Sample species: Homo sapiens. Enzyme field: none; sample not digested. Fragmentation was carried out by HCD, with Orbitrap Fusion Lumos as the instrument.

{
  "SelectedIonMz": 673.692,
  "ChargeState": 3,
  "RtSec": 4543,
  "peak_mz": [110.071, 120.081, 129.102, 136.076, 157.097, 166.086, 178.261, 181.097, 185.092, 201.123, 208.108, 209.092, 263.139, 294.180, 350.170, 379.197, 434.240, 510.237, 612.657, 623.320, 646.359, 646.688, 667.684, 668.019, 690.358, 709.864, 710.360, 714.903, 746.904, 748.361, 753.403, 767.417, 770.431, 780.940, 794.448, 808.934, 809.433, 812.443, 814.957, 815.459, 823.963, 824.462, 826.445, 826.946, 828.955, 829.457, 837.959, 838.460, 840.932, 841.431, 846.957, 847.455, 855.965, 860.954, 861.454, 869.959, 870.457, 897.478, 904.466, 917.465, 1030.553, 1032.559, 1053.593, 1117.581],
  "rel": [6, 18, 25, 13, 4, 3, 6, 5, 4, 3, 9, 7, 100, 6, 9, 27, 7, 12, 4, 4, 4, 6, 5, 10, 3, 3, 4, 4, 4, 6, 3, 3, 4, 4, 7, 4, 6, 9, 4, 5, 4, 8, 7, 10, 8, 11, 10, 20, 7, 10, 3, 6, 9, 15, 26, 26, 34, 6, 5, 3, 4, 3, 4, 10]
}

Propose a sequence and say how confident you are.
- QPLGMISLM(+15.99)KRPPGFSPF	0.99

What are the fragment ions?
263.14: y2+, 870.46: b16-NH3++, 379.20: b4-NH3+, 869.96: b16-H2O++, 120.08: imm(F), 510.24: b5-NH3+, 826.95: b15-H2O++ 13C, 841.43: y15++ 13C, 668.02: prec-NH3+++, 350.17: y3+, 208.11: b2-H2O+, 826.45: b15-H2O++, 840.93: y15++, 209.09: b2-NH3+, 748.36: y7+, 897.48: y16++, 809.43: y15-CH4SO++ 13C, 667.68: prec-H2O+++, 904.47: y8+, 746.90: y13++, 157.10: int(SP-CO), 808.93: y15-CH4SO++, 185.09: int(SP), 714.90: y13-CH4SO++, 710.36: b7-NH3+, 623.32: b6-NH3+, 201.12: int(IS), 1032.56: y9+, 690.36: y12++, 166.09: y1+, 753.40: b14-NH3++

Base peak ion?
Ion: y2+. m/z: 263.139. Corresponds to the last 2 residues (PF), charge 1+.

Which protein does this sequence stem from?
Kininogen-1 (KNG1, P01042), residues 371 to 388.

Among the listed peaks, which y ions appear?
y1, y2, y3, y7, y8, y9, y12, y13, y15 and y16.